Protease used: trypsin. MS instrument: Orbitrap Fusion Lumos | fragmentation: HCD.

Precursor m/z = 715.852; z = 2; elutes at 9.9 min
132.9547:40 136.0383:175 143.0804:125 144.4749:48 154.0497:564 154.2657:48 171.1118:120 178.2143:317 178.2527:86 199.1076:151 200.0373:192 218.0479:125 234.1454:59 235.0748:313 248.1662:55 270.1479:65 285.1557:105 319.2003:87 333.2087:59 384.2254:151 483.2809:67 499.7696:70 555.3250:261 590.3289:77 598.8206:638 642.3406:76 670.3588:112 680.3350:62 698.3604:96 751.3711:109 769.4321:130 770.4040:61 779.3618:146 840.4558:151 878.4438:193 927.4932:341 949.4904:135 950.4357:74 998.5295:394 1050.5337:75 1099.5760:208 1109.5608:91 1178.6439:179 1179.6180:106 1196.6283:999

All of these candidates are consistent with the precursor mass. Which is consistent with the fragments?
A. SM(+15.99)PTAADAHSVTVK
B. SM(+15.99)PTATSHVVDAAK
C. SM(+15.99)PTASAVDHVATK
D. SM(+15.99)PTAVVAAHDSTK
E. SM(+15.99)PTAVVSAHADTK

The peptide is SM(+15.99)PTASAVDHVATK (C). Count of matched b and y ions: 7 for A, 7 for B, 12 for C, 7 for D and 7 for E.

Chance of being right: 0.99
Labelled peaks:
319.2003	y3
555.3250	y5
670.3588	y6
769.4321	y7
840.4558	y8
927.4932	y9
998.5295	y10
499.7696	y10 2+
1099.5760	y11
1196.6283	y12
598.8206	y12 2+
235.0748	b2
1179.6180	y12-NH3
171.1118	int AV
199.1076	int PT
270.1479	int PTA